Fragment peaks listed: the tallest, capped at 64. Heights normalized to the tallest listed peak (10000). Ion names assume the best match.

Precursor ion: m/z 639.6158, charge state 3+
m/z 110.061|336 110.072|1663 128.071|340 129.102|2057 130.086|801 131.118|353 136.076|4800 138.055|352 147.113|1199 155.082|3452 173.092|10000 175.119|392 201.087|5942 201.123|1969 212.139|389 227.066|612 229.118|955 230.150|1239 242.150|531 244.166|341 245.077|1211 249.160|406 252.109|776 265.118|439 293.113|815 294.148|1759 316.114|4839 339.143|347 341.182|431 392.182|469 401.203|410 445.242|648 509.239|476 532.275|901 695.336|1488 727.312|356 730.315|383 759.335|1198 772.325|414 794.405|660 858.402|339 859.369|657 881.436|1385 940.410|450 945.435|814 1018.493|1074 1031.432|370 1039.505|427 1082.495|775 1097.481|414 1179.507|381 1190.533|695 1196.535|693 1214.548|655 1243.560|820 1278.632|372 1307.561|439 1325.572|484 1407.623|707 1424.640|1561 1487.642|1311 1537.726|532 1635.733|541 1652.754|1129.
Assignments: y1 +K = 147.113; y2 +M[+15.9949] = 294.148; y4 +SQ = 509.239; y6 +YS = 759.335; y7 +V = 858.402; y8 +S = 945.435; y9 +H = 1082.495; y10 +N = 1196.535; y11 +E = 1325.572; b2 +AE = 201.087; b3 +D = 316.114; y1-18 = 129.102; y1-17 = 130.086; y2-64 = 230.150; y4-64 = 445.242; y5-64 = 532.275; y6-64 = 695.336; y7-64 = 794.405; y8-64 = 881.436; y9-64 = 1018.493; y10-17 = 1179.507; y11-18 = 1307.561; y12-64 = 1424.640; y13-64 = 1537.726; y14-64 = 1652.754; a2 = 173.092; int(DL-28) = 201.123; int(ED-18) = 227.066; int(DL) = 229.118; int(ED) = 245.077; int(NH) = 252.109; int(YE-28) = 265.118; int(YE) = 293.113; int(NHS) = 339.143; int(DLY) = 392.182; imm(H) = 110.072; imm(Y) = 136.076
Putative peptide: AEDLYENHSVYSSQM[+15.9949]K, 99%
Molecular formula: C81H121N21O31S | Neutral mass: 1915.826 Da | Residues the ladder does not order: A1-E2, L4-Y5, Y11-S12, S13-Q14

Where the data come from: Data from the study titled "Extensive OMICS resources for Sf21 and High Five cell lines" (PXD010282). Organisms in this study: Spodoptera frugiperda and Trichoplusia ni. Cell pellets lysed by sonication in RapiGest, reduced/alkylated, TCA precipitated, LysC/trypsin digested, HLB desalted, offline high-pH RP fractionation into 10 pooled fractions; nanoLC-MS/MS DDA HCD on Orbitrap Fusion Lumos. Sample details: strain: Sf21; material: cells; extract: tryptic peptides, high pH reversed-phase prefractionated; method: MaxQuant Andromeda peak list, HCD FTMS. Proteins were digested with trypsin. Fragment m/z values are singly charged equivalents where a charge could be assigned, and as recorded otherwise.